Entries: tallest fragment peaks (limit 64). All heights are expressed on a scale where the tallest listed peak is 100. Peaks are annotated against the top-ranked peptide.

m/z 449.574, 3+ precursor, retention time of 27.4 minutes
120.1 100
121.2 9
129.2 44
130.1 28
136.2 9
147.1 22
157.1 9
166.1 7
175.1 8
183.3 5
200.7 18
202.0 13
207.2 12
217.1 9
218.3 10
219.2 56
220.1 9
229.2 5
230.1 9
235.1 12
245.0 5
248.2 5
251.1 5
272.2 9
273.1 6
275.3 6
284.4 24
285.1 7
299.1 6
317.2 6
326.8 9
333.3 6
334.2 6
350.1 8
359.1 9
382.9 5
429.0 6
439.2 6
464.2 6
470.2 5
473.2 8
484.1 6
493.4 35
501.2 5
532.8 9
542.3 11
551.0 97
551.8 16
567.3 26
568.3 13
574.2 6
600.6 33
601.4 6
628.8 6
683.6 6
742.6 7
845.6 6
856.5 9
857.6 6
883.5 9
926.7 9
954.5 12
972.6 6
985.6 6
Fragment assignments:
y(1): 147.1
y(2): 218.3
y(5): 473.2
y(7): 742.6
y(8): 856.5
y(9): 985.6
y(9)^2: 493.4
y(10)^2: 551.0
y(11)^2: 600.6
y(1)-18: 129.2
b(2)-18: 229.2
a(2): 219.2
a(3): 334.2
imm. F: 120.1
y(8) 13C: 857.6
First choice: FVDENIRPASAK
Certainty: confident, 99%
Molecular formula: C59H95N17O19
Monoisotopic mass: 1345.6990 Da
Explained intensity: 50%
Bond coverage: 8 of 11
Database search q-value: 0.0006
Order not shown by the fragments: I6-R7, P8-S10

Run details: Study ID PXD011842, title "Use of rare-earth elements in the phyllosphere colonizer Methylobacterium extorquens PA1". The sample was obtained from Methylorubrum extorquens PA1. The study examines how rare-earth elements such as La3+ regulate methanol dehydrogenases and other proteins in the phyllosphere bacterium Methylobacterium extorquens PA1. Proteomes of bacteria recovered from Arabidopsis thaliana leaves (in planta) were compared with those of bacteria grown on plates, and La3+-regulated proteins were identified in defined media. Sample details: strain: PA1; material: bacterial cells. The protein sample was treated with trypsin for digestion. How were the spectra acquired? On Orbitrap Fusion, using HCD. Low-resolution MS/MS; allow 0.5 m/z on fragment masses.